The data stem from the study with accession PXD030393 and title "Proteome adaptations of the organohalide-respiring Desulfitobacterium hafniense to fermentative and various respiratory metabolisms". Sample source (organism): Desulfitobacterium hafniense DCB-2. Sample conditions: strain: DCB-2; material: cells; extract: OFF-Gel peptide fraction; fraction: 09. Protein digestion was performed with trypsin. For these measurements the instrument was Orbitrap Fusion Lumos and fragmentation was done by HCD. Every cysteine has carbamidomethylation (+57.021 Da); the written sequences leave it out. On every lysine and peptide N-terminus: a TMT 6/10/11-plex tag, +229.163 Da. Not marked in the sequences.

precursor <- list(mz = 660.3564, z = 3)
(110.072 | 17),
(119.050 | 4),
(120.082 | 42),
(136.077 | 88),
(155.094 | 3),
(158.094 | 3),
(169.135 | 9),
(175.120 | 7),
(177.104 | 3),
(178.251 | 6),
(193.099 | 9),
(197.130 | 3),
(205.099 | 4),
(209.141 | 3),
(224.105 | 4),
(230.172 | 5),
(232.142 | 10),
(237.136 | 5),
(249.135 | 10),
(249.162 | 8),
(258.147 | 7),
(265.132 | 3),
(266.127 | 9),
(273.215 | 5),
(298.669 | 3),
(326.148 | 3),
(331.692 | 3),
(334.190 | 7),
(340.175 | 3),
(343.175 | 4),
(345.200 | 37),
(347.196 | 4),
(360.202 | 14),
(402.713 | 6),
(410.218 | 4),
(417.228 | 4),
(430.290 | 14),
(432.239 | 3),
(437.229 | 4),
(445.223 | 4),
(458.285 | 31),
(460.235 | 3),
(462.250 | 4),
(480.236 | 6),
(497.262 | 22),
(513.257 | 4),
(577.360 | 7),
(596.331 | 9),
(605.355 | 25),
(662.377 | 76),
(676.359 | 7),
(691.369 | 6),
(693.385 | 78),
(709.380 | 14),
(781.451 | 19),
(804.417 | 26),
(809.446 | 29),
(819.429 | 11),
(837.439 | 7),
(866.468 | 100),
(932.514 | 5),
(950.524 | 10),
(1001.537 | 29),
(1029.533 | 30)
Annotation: 175.120 [y1], 232.142 [y2], 360.202 [y3], 497.262 [y4], 249.135 [y4²⁺], 596.331 [y5], 298.669 [y5²⁺], 709.380 [y6], 837.439 [y7], 950.524 [y8], 345.200 [b1], 458.285 [b2], 605.355 [b3], 662.377 [b4], 809.446 [b5], 866.468 [b6], 1029.533 [b7], 158.094 [y1-NH3], 343.175 [y3-NH3], 480.236 [y4-NH3], 430.290 [a2], 577.360 [a3], 781.451 [a5], 1001.537 [a7], 177.104 [int(FG-CO)], 205.099 [int(FG)], 209.141 [int(VH-CO)], 237.136 [int(VH)], 266.127 [int(HQ)], 110.072 [H immonium], 120.082 [F immonium], 136.077 [Y immonium], 230.172 [tag ion]
Top candidate: DIFGFGYIQP(ox)VHQGR
Est. probability: 25%